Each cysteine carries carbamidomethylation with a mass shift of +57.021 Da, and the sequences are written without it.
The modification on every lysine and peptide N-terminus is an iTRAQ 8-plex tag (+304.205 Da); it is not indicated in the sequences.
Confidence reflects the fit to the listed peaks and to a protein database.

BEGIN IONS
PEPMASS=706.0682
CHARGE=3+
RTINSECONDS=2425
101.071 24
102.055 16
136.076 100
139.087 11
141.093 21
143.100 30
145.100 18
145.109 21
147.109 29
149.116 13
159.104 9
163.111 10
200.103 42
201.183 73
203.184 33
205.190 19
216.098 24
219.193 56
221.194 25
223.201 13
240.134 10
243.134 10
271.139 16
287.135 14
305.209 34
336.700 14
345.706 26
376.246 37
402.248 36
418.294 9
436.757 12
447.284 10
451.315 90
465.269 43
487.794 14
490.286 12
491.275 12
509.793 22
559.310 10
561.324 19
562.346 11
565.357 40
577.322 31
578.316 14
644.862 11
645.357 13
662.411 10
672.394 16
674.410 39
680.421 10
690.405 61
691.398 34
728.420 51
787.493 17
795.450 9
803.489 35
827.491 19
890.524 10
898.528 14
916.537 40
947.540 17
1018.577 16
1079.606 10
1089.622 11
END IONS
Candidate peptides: {"AAGGLLEYIEDTQK": 0.90}
Theoretical neutral mass: 2115.1673 Da | Protein: DNA mismatch repair protein MutS (mutS, B0JFY0) | Location: 274-287 | Protein's organism: Microcystis aeruginosa | Precursor neutral mass: 2115.183 Da | Residues whose order the peaks leave open: I9-E10, T12-Q13
Marked peaks: 136.08 [immonium Y] | 451.32 [y1] | 916.54 [b7] | 674.41 [b5] | 376.25 [b1] | 305.21 [intact tag] | 101.07 [immonium Q] | 561.32 [b4] | 787.49 [b6] | 102.06 [immonium E] | 898.53 [b7-H2O] | 562.35 [y2-NH3] | 447.28 [b2] | 680.42 [y3] | 1079.61 [b8] | 662.41 [y3-H2O] | 795.45 [y4]
Another precursor seems to contribute: ANSLISGAAQAVYNK, charge 3, m/z 705.74; its peaks: 490.29 [b2] | 565.36 [y2] | 577.32 [b3] | 690.41 [b4] | 728.42 [y3] | 803.49 [b5] | 827.49 [y4] | 890.52 [b6] | 947.54 [b7] | 1018.58 [b8]

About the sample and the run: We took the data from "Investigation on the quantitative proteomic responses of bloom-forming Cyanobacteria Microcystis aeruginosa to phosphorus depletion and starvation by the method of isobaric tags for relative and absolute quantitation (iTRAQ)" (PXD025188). The material is from Microcystis aeruginosa. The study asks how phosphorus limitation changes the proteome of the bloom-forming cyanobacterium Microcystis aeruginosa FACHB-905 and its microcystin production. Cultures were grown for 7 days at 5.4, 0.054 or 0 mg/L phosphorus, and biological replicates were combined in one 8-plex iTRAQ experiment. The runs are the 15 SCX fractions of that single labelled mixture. Proteolysis: trypsin. Acquisition details: instrument Q Exactive HF, fragmentation HCD.